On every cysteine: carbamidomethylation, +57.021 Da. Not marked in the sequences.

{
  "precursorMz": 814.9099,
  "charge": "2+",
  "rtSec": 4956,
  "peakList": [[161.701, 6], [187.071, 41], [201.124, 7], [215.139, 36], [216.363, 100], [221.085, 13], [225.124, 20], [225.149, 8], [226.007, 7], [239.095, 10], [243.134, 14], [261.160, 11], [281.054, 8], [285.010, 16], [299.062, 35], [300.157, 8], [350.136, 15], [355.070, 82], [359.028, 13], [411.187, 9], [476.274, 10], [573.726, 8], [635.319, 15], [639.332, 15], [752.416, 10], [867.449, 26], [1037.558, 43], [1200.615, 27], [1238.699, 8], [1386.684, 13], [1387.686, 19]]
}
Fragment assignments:
| m/z | ion |
|---|---|
| 476.274 | y4 |
| 639.332 | y5 |
| 752.416 | y6 |
| 867.449 | y7 |
| 1037.558 | y9 |
| 1200.615 | y10 |
| 1386.684 | y12 |
| 243.134 | b2 |
| 300.157 | b3 |
| 225.124 | b2-H2O |
| 411.187 | b4-H2O |
| 215.139 | a2 |
| 350.136 | int. GEY |
| 1387.686 | y12 iso1 |
Candidates:
1. ELGEYGLDIYTEVK - 0.99
Molecular formula: C74H113N15O26 | Theoretical neutral mass: 1627.7981 Da | Explained intensity: 41% | Source protein: aldehyde dehydrogenase (NAD(+)) (aldh2.1, Q7SXU3) | Order not shown by the fragments: E1-L2, G6-L7, T11-K14

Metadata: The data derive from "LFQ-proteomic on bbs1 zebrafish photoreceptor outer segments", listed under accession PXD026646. Organism: Danio rerio. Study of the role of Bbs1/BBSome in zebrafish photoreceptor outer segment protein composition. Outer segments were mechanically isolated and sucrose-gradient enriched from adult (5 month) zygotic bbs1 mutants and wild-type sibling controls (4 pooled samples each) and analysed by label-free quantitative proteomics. Experimental condition: material: photoreceptor outer segments (retina); genotype: bbs1 knockout; time: adult, 5 months; extract: sucrose gradient enriched outer segments. Proteins were digested with trypsin. The spectra come from Q Exactive HF, and fragmentation was by HCD.